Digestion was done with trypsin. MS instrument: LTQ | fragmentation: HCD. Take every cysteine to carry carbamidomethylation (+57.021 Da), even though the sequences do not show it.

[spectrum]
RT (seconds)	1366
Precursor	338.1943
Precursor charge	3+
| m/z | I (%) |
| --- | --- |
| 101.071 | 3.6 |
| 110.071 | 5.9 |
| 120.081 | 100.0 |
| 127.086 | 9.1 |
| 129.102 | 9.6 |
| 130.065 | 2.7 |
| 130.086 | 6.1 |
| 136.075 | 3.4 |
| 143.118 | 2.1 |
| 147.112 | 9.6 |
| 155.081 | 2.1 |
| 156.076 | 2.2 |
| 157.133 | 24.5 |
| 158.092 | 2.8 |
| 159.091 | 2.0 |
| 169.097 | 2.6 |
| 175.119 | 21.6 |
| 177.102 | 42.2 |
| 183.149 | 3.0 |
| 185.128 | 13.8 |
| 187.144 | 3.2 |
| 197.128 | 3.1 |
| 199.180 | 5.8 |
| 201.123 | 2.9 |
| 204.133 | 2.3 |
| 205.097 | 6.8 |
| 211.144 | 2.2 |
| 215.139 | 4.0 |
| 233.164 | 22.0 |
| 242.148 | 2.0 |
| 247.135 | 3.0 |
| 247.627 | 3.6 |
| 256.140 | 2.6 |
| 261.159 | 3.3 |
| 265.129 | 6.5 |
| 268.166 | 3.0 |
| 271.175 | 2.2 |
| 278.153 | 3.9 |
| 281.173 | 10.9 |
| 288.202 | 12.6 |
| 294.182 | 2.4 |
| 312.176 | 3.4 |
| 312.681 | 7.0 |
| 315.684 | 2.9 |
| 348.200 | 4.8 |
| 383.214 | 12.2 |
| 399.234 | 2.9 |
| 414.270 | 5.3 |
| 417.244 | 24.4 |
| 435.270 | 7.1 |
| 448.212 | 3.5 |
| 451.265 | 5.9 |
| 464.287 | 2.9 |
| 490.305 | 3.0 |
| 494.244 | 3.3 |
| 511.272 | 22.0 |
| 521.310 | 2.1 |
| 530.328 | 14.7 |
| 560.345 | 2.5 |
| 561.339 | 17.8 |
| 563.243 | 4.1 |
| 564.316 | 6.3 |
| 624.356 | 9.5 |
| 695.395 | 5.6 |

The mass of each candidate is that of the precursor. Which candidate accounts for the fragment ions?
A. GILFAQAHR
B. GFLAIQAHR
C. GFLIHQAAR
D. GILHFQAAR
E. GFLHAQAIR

B fits best. Count of matched b and y ions: 5 for A, 10 for B, 4 for C, 1 for D and 5 for E.

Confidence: very strong
Ions assigned: {"120.081": "imm(F)", "177.102": "a2", "157.133": "internal LA-CO", "233.164": "internal FL-CO", "511.272": "y4", "175.119": "y1", "185.128": "internal LA", "383.214": "y3", "624.356": "y5", "312.681": "y5++", "205.097": "b2", "110.071": "imm(H)", "695.395": "y6", "348.200": "y6++", "247.627": "y4-NH3++", "101.071": "imm(Q)", "312.176": "y2", "494.244": "y4-NH3", "261.159": "internal FL", "158.092": "y1-NH3", "256.140": "y4++", "242.148": "internal IQ"}